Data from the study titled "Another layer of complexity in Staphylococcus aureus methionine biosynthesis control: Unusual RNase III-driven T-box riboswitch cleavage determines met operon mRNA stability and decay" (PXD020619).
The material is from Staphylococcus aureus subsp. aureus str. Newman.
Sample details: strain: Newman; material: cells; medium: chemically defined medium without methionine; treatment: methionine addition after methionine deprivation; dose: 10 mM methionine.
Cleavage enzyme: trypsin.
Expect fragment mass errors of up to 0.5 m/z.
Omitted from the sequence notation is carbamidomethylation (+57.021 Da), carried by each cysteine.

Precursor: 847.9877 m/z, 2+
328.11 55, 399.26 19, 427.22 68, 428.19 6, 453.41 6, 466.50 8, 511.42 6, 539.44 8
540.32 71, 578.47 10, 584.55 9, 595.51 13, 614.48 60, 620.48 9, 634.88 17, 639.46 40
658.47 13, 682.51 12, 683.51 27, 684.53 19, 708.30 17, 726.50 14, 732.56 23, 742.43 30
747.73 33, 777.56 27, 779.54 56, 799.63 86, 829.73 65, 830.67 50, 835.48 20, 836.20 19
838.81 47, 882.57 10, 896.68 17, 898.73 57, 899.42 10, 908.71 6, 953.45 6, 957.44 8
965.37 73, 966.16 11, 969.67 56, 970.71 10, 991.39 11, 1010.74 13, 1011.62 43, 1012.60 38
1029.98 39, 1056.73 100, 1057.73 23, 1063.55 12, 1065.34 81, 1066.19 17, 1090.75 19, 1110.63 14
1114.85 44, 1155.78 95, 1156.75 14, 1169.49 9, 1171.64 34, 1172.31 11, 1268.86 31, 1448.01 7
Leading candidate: (+26)-DADVIVSAVGKPGLVTK, probability 0.90
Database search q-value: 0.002 | Organism: Staphylococcus aureus | Order not shown by the fragments: A2-D3, P12-V15, T16-K17
Assignments: y6 = 614.48; y8 = 799.63; y9 = 898.73; y10 = 969.67; y11 = 1056.73; y12 = 1155.78; y12++ = 578.47; y13 = 1268.86; y13++ = 634.88; y16++ = 777.56; b3 = 328.11; b4 = 427.22; b5 = 540.32; b6 = 639.46; b7 = 726.50; b9 = 896.68; b10 = 953.45; b15 = 1448.01; b7-H2O = 708.30; b11-H2O = 1063.55; a4 = 399.26; y7 or y15++ = 742.43; parent-H2O++ = 838.81; b4 isotope = 428.19; y10 isotope = 970.71; y11 isotope = 1057.73; y12 isotope = 1156.75